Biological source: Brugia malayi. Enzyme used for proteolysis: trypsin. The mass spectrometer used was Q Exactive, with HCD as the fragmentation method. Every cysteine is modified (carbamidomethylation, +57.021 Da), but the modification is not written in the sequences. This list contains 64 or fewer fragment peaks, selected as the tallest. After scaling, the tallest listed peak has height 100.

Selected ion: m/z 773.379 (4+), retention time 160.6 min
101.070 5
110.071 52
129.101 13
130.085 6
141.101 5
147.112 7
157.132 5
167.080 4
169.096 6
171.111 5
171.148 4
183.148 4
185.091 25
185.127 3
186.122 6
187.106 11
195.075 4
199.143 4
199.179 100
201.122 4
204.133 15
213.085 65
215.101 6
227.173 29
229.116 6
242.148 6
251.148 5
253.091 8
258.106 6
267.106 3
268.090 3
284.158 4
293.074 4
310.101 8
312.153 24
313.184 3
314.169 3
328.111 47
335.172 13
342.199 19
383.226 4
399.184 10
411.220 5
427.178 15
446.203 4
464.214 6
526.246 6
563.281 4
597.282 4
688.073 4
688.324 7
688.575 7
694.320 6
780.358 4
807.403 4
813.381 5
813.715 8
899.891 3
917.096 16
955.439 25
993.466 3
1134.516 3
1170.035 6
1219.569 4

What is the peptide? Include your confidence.
- LIDPDVVALQEVHDAECLEHLMVEMGK	0.99

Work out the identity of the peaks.
imm Q 101.070 | imm H 110.071 | y1-18 129.101 | y1-17 130.085 | y1 147.112 | int. AL-28 157.132 | int. VA 171.111 | int. VV-28 171.148 | int. DP-28 185.091 | int. AL 185.127 | y2-18 186.122 | y2-17 187.106 | int. VV 199.143 | a2 199.179 | int. ID-28 201.122 | y2 204.133 | int. DP 213.085 | int. DV 215.101 | b2 227.173 | int. ID 229.116 | int. LQ 242.148 | int. HL 251.148 | int. HD 253.091 | int. QE 258.106 | int. EH 267.106 | int. PDV 312.153 | int. ALQ 313.184 | int. DVV 314.169 | int. DPD 328.111 | y3 335.172 | b3 342.199 | int. PDVV 411.220 | int. DPDV 427.178 | y4-18 446.203 | y4 464.214 | y5 563.281 | y24^4+ 688.073 | y24^4+ M+1 688.324 | y24^4+ M+2 688.575 | y6 694.320 | y20^3+ 780.358 | y7 807.403 | y21^3+ 813.381 | y21^3+ M+1 813.715 | y15^2+ 899.891 | y24^3+ 917.096 | y25^3+ 955.439 | y19^2+ 1134.516 | y20^2+ 1170.035 | y21^2+ 1219.569